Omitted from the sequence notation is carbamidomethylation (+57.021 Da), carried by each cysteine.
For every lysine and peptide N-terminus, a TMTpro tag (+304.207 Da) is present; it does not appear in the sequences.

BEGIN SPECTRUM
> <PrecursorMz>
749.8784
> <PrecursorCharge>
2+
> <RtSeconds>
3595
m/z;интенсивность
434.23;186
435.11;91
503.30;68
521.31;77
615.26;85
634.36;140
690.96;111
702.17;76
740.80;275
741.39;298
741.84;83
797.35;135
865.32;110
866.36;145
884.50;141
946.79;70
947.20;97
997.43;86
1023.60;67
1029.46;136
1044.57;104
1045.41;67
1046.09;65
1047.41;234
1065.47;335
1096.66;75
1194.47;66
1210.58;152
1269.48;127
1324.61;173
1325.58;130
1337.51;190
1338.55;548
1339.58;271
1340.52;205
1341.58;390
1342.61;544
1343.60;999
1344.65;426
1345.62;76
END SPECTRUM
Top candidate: ESLYSYYNR
Certainty: 0.99
Not ruled out: none found
PTMs: only the fixed ones | Monoisotopic mass: 1497.7424 Da | Error: -0.1 ppm | Bonds covered: 8 of 8 | Source protein: phosphoserine phosphatase (KY5_2198, A0A291Q6S5) | Location: 128-136
Ions assigned: b1 434.23, b2-H2O 503.30, b2 521.31, y4 615.26, b3 634.36, y5 702.17, p-H2O^2+ 740.80, b4 797.35, y6 865.32, b5-H2O 866.36, b5 884.50, b6-H2O 1029.46, b6 1047.41, y8 1065.47, b7 1210.58, b8 1324.61, b8 13C 1325.58

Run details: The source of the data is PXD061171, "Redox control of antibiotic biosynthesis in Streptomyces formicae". Taxonomy: Streptomyces formicae. Enzyme: trypsin. The instrument was Orbitrap Eclipse, and the fragmentation method was CID. Expect fragment mass errors of up to 0.5 m/z.